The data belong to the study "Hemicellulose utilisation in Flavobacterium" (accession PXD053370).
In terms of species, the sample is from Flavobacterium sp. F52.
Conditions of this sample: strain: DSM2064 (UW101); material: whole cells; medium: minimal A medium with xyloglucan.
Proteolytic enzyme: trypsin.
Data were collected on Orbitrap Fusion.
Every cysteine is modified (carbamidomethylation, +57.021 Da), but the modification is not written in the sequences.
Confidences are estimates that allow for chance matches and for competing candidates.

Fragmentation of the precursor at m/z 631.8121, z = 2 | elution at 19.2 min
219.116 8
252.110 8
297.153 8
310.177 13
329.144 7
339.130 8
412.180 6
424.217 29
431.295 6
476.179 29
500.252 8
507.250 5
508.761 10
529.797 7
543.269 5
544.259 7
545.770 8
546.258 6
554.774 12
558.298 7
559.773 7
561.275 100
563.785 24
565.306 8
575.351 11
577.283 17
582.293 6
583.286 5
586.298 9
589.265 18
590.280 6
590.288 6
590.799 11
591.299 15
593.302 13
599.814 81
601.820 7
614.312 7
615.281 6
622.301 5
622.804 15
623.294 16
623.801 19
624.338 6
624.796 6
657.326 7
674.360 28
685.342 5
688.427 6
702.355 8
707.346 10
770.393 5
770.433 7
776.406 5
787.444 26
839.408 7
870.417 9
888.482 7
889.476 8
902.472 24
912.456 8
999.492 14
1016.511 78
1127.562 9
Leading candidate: M[Oxidation]VNDLIHNYK (confident, 99%)
Monoisotopic mass: 1261.6125 Da; Explained intensity: 67%; Bond coverage: 8 of 9; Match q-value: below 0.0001; Neutral mass: 1261.610 Da
Matched peaks: 561.28 -> y4; 599.81 -> precursor-CH4SO++; 1016.51 -> y8; 476.18 -> b4; 424.22 -> y3; 674.36 -> y5; 787.44 -> y6; 902.47 -> y7; 623.80 -> precursor-NH3++ isotope; 589.27 -> b5; 623.29 -> precursor-NH3++; 622.80 -> precursor-H2O++; 999.49 -> y8-NH3; 310.18 -> y2; 508.76 -> y8++; 252.11 -> internal HN; 702.36 -> b6; 219.12 -> a2; 297.15 -> b3-CH4SO; 500.25 -> y8-NH3++; 839.41 -> b7; 657.33 -> y5-NH3; 558.30 -> y9++; 770.43 -> y6-NH3; 329.14 -> internal VND; 544.26 -> y4-NH3; 412.18 -> b4-CH4SO; 543.27 -> y4-H2O